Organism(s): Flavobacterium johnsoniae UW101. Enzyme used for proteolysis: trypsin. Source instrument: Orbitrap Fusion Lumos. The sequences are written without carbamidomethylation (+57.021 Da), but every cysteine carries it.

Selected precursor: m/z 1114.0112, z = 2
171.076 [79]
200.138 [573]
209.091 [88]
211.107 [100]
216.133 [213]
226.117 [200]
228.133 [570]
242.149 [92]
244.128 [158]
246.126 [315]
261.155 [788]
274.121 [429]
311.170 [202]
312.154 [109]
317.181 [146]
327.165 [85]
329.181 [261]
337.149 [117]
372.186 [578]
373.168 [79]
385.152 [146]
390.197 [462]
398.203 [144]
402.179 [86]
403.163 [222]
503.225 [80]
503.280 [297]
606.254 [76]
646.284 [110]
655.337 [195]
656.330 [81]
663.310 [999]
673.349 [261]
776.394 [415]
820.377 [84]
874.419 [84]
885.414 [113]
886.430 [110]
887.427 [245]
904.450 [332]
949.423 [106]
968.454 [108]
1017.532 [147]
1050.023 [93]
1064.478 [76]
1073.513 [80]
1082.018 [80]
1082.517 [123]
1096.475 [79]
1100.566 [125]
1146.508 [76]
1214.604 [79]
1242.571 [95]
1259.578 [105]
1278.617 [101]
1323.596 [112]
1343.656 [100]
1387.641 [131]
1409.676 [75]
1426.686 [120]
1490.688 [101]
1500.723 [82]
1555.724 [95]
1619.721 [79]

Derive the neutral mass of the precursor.
From (m/z − 1.00728) × 2 we get 2226.008 Da.

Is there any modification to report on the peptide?
Yes, the following: oxidation on M7 and oxidation on M10.

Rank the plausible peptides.
1. NLTSKEM[+15.9949]ENM[+15.9949]IQICIENK (99%)

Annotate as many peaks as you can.
m/z 200.138: a2
m/z 211.107: b2-NH3
m/z 216.133: int SK
m/z 228.133: b2
m/z 242.149: int IQ
m/z 244.128: y2-NH3
m/z 246.126: int IC-CO
m/z 261.155: y2
m/z 274.121: int IC
m/z 311.170: b3-H2O
m/z 312.154: b3-NH3
m/z 317.181: int TSK
m/z 329.181: b3
m/z 372.186: y3-H2O
m/z 373.168: y3-NH3
m/z 385.152: int CIE-H2O
m/z 390.197: y3
m/z 398.203: b4-H2O
m/z 402.179: int QIC
m/z 403.163: int CIE
m/z 503.225: int NM[+15.9949]IQ
m/z 503.280: y4
m/z 646.284: y5-NH3
m/z 655.337: b6-H2O
m/z 663.310: y5
m/z 673.349: b6
m/z 776.394: y6
m/z 820.377: b7
m/z 887.427: y7-NH3
m/z 904.450: y7
m/z 949.423: b8
m/z 1017.532: y8
m/z 1082.018: parent-CH4SO^2+
m/z 1082.517: parent-CH4SO^2+ isotope
m/z 1100.566: y9-CH4SO
m/z 1146.508: b10-CH4SO
m/z 1278.617: y10
m/z 1323.596: b11
m/z 1343.656: y11-CH4SO
m/z 1387.641: b12-CH4SO
m/z 1490.688: y12-CH4SO
m/z 1500.723: b13-CH4SO

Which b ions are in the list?
b2, b3, b6, b7, b8 and b11.

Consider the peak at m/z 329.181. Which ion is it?
mz=329.181; ion=b3; description=the first 3 residues (NLT), charge 1+

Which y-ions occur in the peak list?
y2, y3, y4, y5, y6, y7, y8 and y10.

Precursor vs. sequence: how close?
The calculated value is m/z 1114.0238, and the resulting error is -11.3 ppm.